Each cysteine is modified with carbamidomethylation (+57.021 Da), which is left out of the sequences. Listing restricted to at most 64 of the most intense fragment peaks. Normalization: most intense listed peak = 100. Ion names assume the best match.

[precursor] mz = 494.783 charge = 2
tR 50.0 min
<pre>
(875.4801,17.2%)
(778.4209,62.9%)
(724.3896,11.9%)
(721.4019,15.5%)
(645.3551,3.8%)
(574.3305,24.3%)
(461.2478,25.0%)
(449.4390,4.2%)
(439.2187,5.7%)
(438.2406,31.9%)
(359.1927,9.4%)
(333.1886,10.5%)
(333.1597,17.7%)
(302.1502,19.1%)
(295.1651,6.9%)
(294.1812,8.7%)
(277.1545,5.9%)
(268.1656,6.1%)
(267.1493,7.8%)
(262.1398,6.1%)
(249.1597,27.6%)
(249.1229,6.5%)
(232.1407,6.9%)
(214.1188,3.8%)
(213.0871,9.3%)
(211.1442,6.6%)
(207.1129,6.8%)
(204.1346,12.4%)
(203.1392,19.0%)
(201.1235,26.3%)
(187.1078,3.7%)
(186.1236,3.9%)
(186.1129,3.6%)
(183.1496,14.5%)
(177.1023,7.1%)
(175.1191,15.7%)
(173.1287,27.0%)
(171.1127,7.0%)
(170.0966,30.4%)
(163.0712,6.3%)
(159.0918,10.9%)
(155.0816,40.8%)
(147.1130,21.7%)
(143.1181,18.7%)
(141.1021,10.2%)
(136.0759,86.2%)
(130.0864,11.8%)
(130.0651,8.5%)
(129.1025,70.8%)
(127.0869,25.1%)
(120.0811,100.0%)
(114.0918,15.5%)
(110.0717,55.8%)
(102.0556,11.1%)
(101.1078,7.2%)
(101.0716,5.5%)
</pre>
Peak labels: 175.1191 (y1), 232.1407 (y2), 333.1886 (y3), 461.2478 (y4), 574.3305 (y5), 721.4019 (y6), 778.4209 (y7), 875.4801 (y8), 438.2406 (y8(2+)), 211.1442 (b2), 268.1656 (b3), 183.1496 (a2), 302.1502 (int. PGF), 101.0716 (imm Q), 120.0811 (imm F)
Candidate sequences:
* LPGFLQTGR (confident, 99%)
Modifications: none; Formula: C45H73N13O12; Monoisotopic mass: 987.5502 Da; Cleavages seen: 8 of 8; Source protein: S100 calcium binding protein P (S100P, F6Z563); Observed mass: 987.551 Da; Specificity: one end was not made by the enzyme; Residues whose order the peaks leave open: none

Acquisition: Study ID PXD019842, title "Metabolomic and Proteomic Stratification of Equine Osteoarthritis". The sample analysed here came from Equus caballus. Synovial fluid treated with hyaluronidase and filtered; native or ProteoMiner-depleted; trypsin (plus Lys-C for depleted) digestion; nanoLC Q Exactive, 60, 90 or 120 min gradients. Conditions of this sample: material: synovial fluid; extract: ProteoMiner depleted. The protease here was trypsin. Instrument: Q Exactive.